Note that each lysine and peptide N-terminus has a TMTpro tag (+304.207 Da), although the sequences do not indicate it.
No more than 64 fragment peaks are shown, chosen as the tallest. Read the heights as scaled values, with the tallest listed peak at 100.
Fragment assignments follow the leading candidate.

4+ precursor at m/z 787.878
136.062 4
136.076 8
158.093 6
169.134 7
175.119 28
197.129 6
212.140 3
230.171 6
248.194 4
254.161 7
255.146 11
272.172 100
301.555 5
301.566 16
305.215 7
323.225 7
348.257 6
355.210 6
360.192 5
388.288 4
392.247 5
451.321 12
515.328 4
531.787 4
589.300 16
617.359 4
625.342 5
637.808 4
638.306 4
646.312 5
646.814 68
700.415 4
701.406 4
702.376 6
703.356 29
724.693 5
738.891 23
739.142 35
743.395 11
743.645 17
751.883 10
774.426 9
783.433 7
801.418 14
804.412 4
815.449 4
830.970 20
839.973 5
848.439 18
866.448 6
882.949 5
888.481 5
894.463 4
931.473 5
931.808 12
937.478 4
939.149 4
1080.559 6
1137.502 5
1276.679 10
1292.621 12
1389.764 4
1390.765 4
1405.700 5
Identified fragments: y1 +R = 175.119, y2 +P = 272.172, b6 2+ = 531.787, b7 2+ +D = 589.300, b8 +D = 1292.621, b8 2+ = 646.814, b9 +L = 1405.700, b9 2+ = 703.356, b10 2+ +P = 751.883, b11 2+ +V = 801.418, y1-NH3 = 158.093, y2-H2O = 254.161, y2-NH3 = 255.146, y3-H3PO4 = 355.210, y6-H3PO4 = 625.342, y9-H3PO4 = 866.448, y17-H3PO4 2+ = 937.478, b2-NH3 = 515.328, b3-NH3 = 701.406, b4-NH3 = 815.449, b8-H2O 2+ = 637.808, b8-NH3 2+ = 638.306, PV-CO internal = 169.134, PV internal = 197.129, Imm-Y = 136.076, whole tag = 305.215
Proposed peptide: RAWNTEDDLPVY(+79.97)LARPGSAAQT(+79.97)PR (0.60); alternatively RAWNTEDDLPVYLARPGS(+79.97)AAQT(+79.97)PR (0.30)
The fragments leave the site open.
Source protein: Dihydropyrimidinase-related protein 1 (Crmp1, Q6P1J1)
Location: 6-29
Species: Mus musculus

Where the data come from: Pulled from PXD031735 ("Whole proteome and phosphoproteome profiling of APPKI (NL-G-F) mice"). Sample species: Mus musculus. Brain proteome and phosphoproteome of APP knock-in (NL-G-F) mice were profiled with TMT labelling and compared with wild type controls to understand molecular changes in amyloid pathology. Sample conditions: material: brain. Digestion: trypsin. The fragmentation method was HCD, and the measurements were made on Q Exactive HF.